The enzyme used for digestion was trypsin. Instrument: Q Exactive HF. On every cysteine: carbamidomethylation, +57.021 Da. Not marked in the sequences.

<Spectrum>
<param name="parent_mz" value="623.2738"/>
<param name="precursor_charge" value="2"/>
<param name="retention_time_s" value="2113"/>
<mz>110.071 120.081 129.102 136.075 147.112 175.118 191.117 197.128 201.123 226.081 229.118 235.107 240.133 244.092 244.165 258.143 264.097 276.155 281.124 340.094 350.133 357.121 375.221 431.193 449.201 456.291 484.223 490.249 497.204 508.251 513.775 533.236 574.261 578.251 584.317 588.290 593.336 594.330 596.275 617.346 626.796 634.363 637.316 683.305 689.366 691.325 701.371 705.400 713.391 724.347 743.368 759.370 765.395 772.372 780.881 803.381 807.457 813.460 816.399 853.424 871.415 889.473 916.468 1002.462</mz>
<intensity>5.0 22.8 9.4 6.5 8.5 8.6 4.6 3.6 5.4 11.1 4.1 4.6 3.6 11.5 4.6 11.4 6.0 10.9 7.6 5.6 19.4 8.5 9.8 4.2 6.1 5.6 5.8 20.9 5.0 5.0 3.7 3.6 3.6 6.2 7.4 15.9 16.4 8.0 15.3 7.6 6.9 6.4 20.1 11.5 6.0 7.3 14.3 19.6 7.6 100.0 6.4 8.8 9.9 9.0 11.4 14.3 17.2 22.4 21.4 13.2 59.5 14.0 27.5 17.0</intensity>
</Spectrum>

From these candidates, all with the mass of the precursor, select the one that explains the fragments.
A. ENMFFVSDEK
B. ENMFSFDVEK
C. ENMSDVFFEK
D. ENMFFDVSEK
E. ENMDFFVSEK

Final answer: B, ENMFSFDVEK. b and y ions with a match: 6 for A, 9 for B, 5 for C, 6 for D and 5 for E.

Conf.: high, 99%
Fragment assignments:
mz,ion
147.112,y1
276.155,y2
375.221,y3
490.249,y4
637.316,y5
724.347,y6
871.415,y7
1002.462,y8
244.092,b2
129.102,y1-H2O
258.143,y2-H2O
226.081,b2-H2O
357.121,b3-H2O
201.123,int(VE-CO)
229.118,int(VE)
235.107,int(FS)
350.133,int(SFD)
449.201,int(SFDV)
497.204,int(FSFD)
120.081,imm F